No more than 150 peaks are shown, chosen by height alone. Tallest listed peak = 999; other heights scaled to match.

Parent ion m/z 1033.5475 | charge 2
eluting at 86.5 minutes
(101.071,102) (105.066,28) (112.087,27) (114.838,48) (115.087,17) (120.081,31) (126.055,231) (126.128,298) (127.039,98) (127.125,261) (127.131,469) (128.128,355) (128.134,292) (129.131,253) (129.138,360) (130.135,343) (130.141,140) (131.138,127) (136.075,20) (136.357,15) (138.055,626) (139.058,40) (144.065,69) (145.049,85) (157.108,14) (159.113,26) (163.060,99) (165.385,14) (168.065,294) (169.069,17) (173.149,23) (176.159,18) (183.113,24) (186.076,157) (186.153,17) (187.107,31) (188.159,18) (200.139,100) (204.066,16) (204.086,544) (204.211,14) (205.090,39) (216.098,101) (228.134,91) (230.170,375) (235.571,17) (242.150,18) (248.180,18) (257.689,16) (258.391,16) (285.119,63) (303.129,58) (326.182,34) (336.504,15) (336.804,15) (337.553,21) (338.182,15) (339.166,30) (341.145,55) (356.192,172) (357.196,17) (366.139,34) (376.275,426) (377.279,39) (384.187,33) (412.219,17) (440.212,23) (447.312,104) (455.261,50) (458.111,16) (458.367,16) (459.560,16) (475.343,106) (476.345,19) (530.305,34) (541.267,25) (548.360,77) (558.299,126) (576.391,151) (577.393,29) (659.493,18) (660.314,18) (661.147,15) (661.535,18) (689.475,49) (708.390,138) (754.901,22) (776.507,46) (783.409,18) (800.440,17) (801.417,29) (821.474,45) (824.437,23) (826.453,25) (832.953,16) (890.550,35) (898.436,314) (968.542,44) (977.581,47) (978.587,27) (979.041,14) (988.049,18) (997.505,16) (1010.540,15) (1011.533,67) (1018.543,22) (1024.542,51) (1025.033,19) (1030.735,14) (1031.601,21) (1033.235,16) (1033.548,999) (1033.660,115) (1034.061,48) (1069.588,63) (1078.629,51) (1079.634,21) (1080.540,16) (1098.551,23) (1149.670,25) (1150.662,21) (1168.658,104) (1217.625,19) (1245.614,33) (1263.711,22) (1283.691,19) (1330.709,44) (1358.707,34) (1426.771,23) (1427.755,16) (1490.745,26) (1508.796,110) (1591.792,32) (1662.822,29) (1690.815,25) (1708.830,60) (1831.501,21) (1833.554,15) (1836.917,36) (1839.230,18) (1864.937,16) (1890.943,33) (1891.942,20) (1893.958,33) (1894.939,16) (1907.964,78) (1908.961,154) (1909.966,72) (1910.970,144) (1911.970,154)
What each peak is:
y1	376.28
y2	447.31
y3	548.36
y4	708.39
y5	821.47
y6	968.54
y7	1069.59
y8	1168.66
y9	1283.69
y12	1508.80
y12^2+	754.90
y13^2+	832.95
b2	216.10
b3	303.13
b5	558.30
b8	783.41
b9	898.44
b10	997.51
b11	1098.55
b12	1245.61
b13	1358.71
b16	1690.82
y13-NH3^2+	824.44
b3-H2O	285.12
b4-H2O	384.19
b5-NH3	541.27
b11-H2O	1080.54
a5	530.31
a12	1217.63
a13	1330.71
a16	1662.82
parent-H2O^2+	1024.54
parent^2+	1033.55
PGAD internal	341.15
PGADV internal	440.21
Q immonium	101.07
R-NH3 immonium	112.09
F immonium	120.08
tag ion	230.17
reporter ion	126.13
reporter ion	127.13
reporter ion	127.13
reporter ion	128.13
reporter ion	128.13
reporter ion	129.13
reporter ion	129.14
reporter ion	130.14
reporter ion	130.14
reporter ion	131.14
y1 M+1	377.28
Proposed sequence: SQSVRPGADVTFIC(+57.02)TAK(+229.16)
Conf.: almost certain
Chemical formula: C86[13C]4H149N24[15N]O28S | Precursor mass error: -1.2 ppm | Bonds covered: 13 of 16 | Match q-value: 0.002 | Protein match: Basement membrane-specific heparan sulfate proteoglycan core protein (Hspg2, Q05793) | Location: 1779-1795 | Species: Mus musculus | Observed mass: 2065.080 Da

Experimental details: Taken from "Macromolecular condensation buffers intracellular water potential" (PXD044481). The material is from Mus musculus. Experimental condition: material: primary lung fibroblasts; tmt channels: control, hypoosmotic, hyperosmotic, low temperature, high temperature (duplicates) mixed in one run. Enzyme used for proteolysis: trypsin. The mass spectrometer used was Q Exactive, with HCD as the fragmentation method.